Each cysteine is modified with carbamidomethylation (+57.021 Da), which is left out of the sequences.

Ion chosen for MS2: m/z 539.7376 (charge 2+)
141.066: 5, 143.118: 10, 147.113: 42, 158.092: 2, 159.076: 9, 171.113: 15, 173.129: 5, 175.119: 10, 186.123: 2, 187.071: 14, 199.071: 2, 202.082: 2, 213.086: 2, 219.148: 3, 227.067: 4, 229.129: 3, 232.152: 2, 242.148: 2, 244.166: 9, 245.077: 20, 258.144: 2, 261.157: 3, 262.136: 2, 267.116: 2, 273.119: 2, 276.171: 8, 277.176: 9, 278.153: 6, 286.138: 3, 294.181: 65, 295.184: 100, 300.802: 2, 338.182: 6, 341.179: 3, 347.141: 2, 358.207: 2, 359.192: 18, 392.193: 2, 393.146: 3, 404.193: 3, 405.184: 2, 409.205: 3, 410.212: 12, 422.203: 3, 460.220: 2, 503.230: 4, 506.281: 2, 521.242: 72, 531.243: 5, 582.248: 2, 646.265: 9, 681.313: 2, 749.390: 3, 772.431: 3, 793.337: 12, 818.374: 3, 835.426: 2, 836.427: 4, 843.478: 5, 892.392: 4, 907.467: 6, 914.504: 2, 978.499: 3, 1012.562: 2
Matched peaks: y1 +K (147.113); y2 +D (262.136); y3 +P (359.192); y5 +GD (531.243); y6 +D (646.265); y7 +F (793.337); y8 +V (892.392); b2 +GE (187.071); b3 +V (286.138); y3-H2O (341.179); a2 (159.076); a3 (258.144)
Candidate: GEVFDGDPDK (99%)
PTMs: none; Elemental formula: C46H67N11O19; Monoisotopic mass: 1077.4615 Da; Precursor mass error: -0.8 ppm; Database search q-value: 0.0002; Protein match: Mitochondrial import inner membrane translocase subunit TIM44 (Timm44, O35094); Neutral mass: 1077.461 Da

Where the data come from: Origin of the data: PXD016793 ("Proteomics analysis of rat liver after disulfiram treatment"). The sample analysed here came from Rattus norvegicus. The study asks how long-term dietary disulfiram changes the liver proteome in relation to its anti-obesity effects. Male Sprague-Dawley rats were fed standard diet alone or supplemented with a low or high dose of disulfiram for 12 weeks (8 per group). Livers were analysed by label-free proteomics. Sample conditions: strain: Sprague-Dawley; material: liver; treatment: disulfiram; dose: 100 mg/kg body weight; medium: standard diet; time: 12 weeks. The enzyme used for digestion was trypsin. Mass spectrometer: Q Exactive. Fragmentation method: HCD.